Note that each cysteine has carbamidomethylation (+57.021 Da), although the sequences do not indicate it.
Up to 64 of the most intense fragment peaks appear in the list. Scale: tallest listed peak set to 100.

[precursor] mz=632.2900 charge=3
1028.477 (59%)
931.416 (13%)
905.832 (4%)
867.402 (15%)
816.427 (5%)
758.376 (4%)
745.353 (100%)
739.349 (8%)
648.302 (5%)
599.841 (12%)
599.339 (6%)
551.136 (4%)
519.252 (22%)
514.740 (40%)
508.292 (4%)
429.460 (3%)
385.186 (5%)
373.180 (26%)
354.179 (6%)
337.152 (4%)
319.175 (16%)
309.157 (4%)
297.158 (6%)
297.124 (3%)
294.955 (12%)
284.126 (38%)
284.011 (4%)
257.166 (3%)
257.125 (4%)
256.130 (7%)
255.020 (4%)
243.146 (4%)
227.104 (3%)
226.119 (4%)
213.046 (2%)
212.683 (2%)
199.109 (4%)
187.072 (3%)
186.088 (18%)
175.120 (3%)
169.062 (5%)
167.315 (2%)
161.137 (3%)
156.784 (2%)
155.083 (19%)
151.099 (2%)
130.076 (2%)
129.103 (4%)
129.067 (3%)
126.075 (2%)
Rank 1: GQAQEGPAQPGEPEAEGSR (0.99)
Precursor mass error: +1.5 ppm | Share of listed intensity explained: 79% | Source protein: Ras and Rab interactor 1 (RIN1, Q13671) | Position in protein: 761-779 | Measured neutral mass: 1893.848 Da
Assignments:
mz,ion
155.083,internal-GP
169.062,b2-NH3
175.120,y1
186.088,b2
187.072,internal-EG
199.109,internal-EP-CO
226.119,internal-QP
227.104,internal-EP
257.125,b3
284.126,internal-EGP
297.158,internal-PAQ
319.175,y3
354.179,internal-GPAQ
373.180,y7++
385.186,b4
514.740,y10++
519.252,y5
648.302,y6
739.349,b8
745.353,y7
867.402,b9
931.416,y9
1028.477,y10

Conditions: The origin of the sample is Homo sapiens. Fragmentation method: HCD.